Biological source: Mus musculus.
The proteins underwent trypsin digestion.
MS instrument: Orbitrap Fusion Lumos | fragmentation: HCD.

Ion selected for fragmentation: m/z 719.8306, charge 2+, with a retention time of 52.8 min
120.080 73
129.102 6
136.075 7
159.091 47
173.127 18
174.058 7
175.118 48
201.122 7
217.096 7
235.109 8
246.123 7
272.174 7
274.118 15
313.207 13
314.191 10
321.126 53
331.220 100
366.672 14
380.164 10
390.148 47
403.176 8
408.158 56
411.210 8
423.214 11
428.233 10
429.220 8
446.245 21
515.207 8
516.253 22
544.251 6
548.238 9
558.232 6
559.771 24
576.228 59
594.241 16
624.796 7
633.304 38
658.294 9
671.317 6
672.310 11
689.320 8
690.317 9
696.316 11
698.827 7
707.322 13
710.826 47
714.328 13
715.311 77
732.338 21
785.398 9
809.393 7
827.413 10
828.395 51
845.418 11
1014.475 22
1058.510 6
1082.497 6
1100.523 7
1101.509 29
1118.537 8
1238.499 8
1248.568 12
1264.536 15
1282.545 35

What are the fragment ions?
immonium F (120.080); immonium W (159.091); b1 (174.058); y1 (175.118); internal FS-18 (217.096); internal FS (235.109); internal SW-28 (246.123); internal SW (274.118); y2-18 (313.207); y2-17 (314.191); b2 (321.126); y2 (331.220); y6^2 (366.672); a3 (380.164); b3-18 (390.148); b3 (408.158); y7^2 (423.214); y3-18 (428.233); y3-17 (429.220); y3 (446.245); y8^2 (516.253); y4-17 (544.251); y9^2 (559.771); b4-18 (576.228); b4 (594.241); y10-17^2 (624.796); y10^2 (633.304); y5-17 (658.294); b5 (707.322); precursor-18^2 (710.826); y6-18 (714.328); y6-17 (715.311); y6 (732.338); y7-18 (827.413); y7-17 (828.395); y7 (845.418); y8-17 (1014.475); y9-18 (1100.523); y9-17 (1101.509); y9 (1118.537); y10-17 (1248.568); b10 (1264.536)

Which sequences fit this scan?
[Acetyl]-MFSWLGNDDRR, 99%